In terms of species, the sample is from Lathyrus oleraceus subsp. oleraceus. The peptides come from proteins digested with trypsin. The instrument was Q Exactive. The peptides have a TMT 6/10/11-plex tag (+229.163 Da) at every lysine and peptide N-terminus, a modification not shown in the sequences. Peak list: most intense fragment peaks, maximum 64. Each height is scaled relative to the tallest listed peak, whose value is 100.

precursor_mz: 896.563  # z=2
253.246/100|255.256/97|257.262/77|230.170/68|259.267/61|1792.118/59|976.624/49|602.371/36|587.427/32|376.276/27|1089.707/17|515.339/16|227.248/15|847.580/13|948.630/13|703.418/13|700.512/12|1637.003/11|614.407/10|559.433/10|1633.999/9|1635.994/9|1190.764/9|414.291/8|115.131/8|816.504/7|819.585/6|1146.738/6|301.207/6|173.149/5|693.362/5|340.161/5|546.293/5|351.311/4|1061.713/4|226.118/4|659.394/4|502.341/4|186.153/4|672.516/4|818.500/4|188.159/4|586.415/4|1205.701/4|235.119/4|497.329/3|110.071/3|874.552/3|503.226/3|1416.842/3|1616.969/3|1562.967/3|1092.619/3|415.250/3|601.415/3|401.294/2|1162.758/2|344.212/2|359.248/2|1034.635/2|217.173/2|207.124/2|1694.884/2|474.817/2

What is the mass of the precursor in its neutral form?
1791.111 Da, found by subtracting 1.00728 from the m/z and multiplying the difference by 2.

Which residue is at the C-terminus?
It is lysine (K).

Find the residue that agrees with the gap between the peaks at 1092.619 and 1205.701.
The spacing comes out at 113.082. That corresponds to leucine or isoleucine (L/I), residue mass 113.084.

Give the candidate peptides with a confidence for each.
KLFEITPEK (high, 99%)

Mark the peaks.
mz,ion
230.17,intact tag
359.25,y1-NH3+
376.28,y1+
559.43,a1+
587.43,b1+
602.37,y3+
672.52,a2+
700.51,b2+
703.42,y4+
816.50,y5+
819.59,a3+
847.58,b3+
948.63,a4+
976.62,b4+
1061.71,a5+
1089.71,b5+
1092.62,y7+
1162.76,a6+
1190.76,b6+
1205.70,y8+
1416.84,b8+
1792.12,prec+

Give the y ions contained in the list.
y1, y3, y4, y5, y7 and y8.

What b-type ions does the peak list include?
b1, b2, b3, b4, b5, b6 and b8.

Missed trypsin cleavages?
The missed-cleavage count is 1, with no cut after K1.